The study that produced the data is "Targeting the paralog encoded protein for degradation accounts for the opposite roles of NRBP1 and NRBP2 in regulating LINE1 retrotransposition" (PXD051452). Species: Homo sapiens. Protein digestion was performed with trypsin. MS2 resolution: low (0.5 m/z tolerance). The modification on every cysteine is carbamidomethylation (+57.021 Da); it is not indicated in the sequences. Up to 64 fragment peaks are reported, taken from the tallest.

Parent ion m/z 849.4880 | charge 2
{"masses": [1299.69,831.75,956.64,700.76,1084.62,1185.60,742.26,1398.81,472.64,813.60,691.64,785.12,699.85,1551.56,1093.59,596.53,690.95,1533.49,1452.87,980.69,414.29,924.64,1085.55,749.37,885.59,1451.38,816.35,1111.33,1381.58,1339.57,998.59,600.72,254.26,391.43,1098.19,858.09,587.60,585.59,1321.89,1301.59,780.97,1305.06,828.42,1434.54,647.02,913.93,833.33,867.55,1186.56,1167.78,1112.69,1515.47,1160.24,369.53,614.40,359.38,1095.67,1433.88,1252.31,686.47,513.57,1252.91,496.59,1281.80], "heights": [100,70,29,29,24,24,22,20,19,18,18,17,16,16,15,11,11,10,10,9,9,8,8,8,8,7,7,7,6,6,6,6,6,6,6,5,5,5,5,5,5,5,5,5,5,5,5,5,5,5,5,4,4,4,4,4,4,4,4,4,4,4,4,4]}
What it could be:
* EAVVNTQE(+14.02)LLDLLVK (0.90)
PTMs: methylation on E8; Molecular formula: C76H132N18O25; Calculated monoisotopic mass: 1696.9611 Da; Explained intensity: 61%; Bond coverage: 12 of 14; From protein: Pre-mRNA-processing-splicing factor 8 (PRPF8, Q6P2Q9); Protein positions: 1276-1290; Species: Homo sapiens; Stretches of unproven order: A2-V3, V14-K15
Peak annotations: 359.38 [y3] | 472.64 [y4] | 587.60 [y5] | 596.53 [b6-H2O] | 614.40 [b6] | 690.95 [y12-H2O^2] | 699.85 [y12^2] | 700.76 [y6] | 742.26 [b7] | 785.12 [y14^2] | 813.60 [y7] | 867.55 [b8-H2O] | 885.59 [b8] | 956.64 [y8] | 980.69 [b9-H2O] | 998.59 [b9] | 1084.62 [y9] | 1085.55 [y9 M+1] | 1093.59 [b10-H2O] | 1167.78 [y10-H2O] | 1185.60 [y10] | 1186.56 [y10 M+1] | 1281.80 [y11-H2O] | 1299.69 [y11] | 1321.89 [b12-H2O] | 1339.57 [b12] | 1398.81 [y12] | 1452.87 [b13]